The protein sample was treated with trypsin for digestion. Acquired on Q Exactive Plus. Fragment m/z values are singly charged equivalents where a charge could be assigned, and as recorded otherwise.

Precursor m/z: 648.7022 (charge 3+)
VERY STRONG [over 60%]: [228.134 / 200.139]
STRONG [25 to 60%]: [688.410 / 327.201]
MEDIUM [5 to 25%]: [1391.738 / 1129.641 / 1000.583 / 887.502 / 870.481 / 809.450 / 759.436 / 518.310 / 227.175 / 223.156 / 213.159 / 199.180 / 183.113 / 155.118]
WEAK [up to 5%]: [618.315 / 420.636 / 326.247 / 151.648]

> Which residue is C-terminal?
Lysine, written K.

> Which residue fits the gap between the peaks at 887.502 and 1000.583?
The separation is 113.081, consistent with leucine or isoleucine (L/I) at residue mass 113.084.

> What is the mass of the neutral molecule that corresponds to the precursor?
(m/z − 1.00728) × 3 = 1943.085 Da.

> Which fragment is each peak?
y5+ 518.31; y7+ +GL 688.41; y8+ +A 759.44; y9+ +Q 887.50; y10+ +I 1000.58; y11+ +E 1129.64; y13+ +FD 1391.74; y15++ +LI 809.45; b2+ +NL 228.13; b3+ +V 327.20; y9-NH3+ 870.48; a2+ 200.14; LI-CO internal 199.18; LV internal 213.16; LI internal 227.18

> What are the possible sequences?
NLVLIFDEIQAGLGRTGK - 0.99

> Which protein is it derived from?
Acetylornithine and succinylornithine aminotransferase (argD1, A0A060HL43), residues 207 to 224.

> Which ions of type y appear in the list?
y5, y7, y8, y9, y10, y11, y13 and y15.

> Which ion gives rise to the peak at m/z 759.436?
That peak, m/z 759.436, is y8+: the last 8 residues (AGLGRTGK), charge 1+.

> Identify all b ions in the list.
b2 and b3.